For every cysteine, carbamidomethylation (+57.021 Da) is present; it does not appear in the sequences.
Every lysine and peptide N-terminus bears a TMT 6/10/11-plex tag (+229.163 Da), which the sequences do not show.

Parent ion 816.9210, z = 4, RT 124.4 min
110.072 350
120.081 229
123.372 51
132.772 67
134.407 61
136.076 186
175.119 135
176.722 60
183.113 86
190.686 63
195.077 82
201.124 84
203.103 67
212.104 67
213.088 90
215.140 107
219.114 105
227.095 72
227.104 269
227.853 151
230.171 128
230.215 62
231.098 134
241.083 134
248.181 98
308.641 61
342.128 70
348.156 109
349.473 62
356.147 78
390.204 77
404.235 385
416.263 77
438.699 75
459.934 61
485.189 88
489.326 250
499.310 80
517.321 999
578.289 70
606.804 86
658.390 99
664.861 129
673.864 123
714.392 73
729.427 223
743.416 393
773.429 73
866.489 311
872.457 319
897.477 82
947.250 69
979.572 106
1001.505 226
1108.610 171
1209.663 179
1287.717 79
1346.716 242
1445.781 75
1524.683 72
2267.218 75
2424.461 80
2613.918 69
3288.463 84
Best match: SSIPEEEQTEIFAEVHTELHALELQR - 99%
Modifications: only the fixed ones
Elemental formula: C140[13C]4H227N36[15N]O49
Calculated mass: 3263.6513 Da
Precursor mass error: +1.1 ppm
Cleavages seen: 15 of 25
Protein match: Large ribosomal subunit protein bL19m (mRpL19, Q9VHN6)
Location: 265-290
Matched peaks:
| m/z | ion |
|---|---|
| 110.072 | imm(H) |
| 120.081 | imm(F) |
| 175.119 | y1 |
| 183.113 | int SI-H2O |
| 201.124 | int SI |
| 203.103 | int TE-CO |
| 213.088 | int TE-H2O |
| 219.114 | int FA |
| 227.104 | int PE |
| 230.171 | intact tag |
| 231.098 | int TE |
| 348.156 | int FAE |
| 356.147 | int PEE |
| 390.204 | int EIF |
| 404.235 | b2 |
| 416.263 | y3 |
| 485.189 | int PEEE |
| 489.326 | a3 |
| 499.310 | b3-H2O |
| 517.321 | b3 |
| 658.390 | y5 |
| 664.861 | y11-H2O^2 |
| 673.864 | y11^2 |
| 714.392 | y12-H2O^2 |
| 729.427 | y6 |
| 743.416 | b5 |
| 866.489 | y7 |
| 872.457 | b6 |
| 979.572 | y8 |
| 1001.505 | b7 |
| 1108.610 | y9 |
| 1209.663 | y10 |
| 1346.716 | y11 |
| 1445.781 | y12 |

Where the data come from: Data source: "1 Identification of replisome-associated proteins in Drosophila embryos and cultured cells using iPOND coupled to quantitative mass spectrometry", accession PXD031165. Sample source (organism): Drosophila melanogaster. Recorded for this sample: extract: iPOND streptavidin pull-down of EdU-labelled nascent chromatin; multiplexed conditions: EdU pulse and thymidine chase replicates. The proteins were cleaved with trypsin. Fragmentation technique: HCD.